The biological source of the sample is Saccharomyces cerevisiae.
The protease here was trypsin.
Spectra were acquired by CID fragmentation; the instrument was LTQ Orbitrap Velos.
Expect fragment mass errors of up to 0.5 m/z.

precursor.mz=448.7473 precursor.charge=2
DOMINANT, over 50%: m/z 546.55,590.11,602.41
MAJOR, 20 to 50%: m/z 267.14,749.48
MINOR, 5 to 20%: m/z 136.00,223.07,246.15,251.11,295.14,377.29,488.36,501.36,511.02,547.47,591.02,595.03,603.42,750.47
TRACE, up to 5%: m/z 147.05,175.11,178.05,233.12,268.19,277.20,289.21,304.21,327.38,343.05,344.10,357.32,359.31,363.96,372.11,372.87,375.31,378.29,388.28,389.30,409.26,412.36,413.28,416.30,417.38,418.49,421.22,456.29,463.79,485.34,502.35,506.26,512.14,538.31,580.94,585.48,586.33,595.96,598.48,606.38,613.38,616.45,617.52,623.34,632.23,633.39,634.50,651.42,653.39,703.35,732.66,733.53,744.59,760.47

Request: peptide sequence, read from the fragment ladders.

For precursor m/z 448.7473 and charge 2+: neutral mass 895.480 Da.

y ladder, read from the C-terminal end, beginning with water plus a proton (19.018):
y1 147.05: +128.03 = K/Q
y2 246.15: +99.10 = V
y3 359.31: +113.16 = L/I
y4 488.36: +129.05 = E
y5 602.41: +114.05 = N
y6 749.48: +147.07 = F
Step from the final y ion to the whole peptide (MH+): 147.01 = F

b series, reading in from the N-terminus, initial value a proton (1.007):
b2 295.14: +294.13 = a gap that could be F + F, or F + M(+15.99), or M + Y, or M(+15.99) + M(+15.99)
b4 538.31: +243.17 = a gap that could be D + K/Q, or E + N, or G + W, or R + S
b5 651.42: +113.11 = L/I
b6 750.47: +99.05 = V
Going from the last b ion to the whole peptide (MH+ minus water): 128.01 = K/Q

Match: FFNEIVK, calculated mass 895.480 Da. Telling L from I or K from Q takes more than these masses.

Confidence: 99%
Identified fragments: 147.05 -> y(1) | 246.15 -> y(2) | 267.14 -> a(2) | 295.14 -> b(2) | 359.31 -> y(3) | 488.36 -> y(4) | 538.31 -> b(4) | 602.41 -> y(5) | 603.42 -> y(5) 13C | 651.42 -> b(5) | 749.48 -> y(6) | 750.47 -> b(6)